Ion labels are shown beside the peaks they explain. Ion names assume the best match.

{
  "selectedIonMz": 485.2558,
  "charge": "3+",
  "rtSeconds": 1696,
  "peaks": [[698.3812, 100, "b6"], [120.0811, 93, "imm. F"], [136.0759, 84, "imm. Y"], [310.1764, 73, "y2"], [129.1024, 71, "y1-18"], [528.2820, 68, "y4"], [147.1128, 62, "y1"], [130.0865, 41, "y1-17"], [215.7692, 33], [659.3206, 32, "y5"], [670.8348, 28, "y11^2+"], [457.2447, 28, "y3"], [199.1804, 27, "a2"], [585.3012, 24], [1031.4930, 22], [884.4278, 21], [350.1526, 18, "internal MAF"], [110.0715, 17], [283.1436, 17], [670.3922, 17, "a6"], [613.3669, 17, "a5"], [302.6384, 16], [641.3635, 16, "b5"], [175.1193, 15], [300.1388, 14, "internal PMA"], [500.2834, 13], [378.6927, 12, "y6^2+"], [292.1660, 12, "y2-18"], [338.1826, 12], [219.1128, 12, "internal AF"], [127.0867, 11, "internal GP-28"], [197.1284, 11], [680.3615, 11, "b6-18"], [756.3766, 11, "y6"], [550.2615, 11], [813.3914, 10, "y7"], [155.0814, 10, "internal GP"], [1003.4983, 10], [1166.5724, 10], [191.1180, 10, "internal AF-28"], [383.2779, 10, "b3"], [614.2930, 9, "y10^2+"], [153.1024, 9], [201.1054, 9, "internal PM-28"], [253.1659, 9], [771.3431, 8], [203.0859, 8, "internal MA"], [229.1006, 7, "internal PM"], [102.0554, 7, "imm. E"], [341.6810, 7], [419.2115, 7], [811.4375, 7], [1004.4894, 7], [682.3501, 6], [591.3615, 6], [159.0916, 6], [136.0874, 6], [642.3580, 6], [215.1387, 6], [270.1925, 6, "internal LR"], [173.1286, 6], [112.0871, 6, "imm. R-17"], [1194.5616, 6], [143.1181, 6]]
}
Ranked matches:
- ILREEGPMAFYK (confident)
PTMs: none
Elemental formula: C67H104N16O18S
Monoisotopic mass: 1452.7435 Da
Backbone bonds with an ion: 10 of 11
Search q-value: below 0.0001
Protein match: Citrate transport protein (EmuJ_000902600, A0A068YA31)
Residues: 256-267
Protein's organism: Echinococcus multilocularis
Measured neutral mass: 1452.746 Da
Residues the ladder does not order: none

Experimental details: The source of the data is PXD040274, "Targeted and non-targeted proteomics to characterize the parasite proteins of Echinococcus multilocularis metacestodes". The sample was sourced from Echinococcus multilocularis. Sample details: material: metacestode vesicle tissue; method: nanoLC C18, Q Exactive, data-dependent label-free. Proteins were digested with trypsin. Precursors were fragmented using HCD.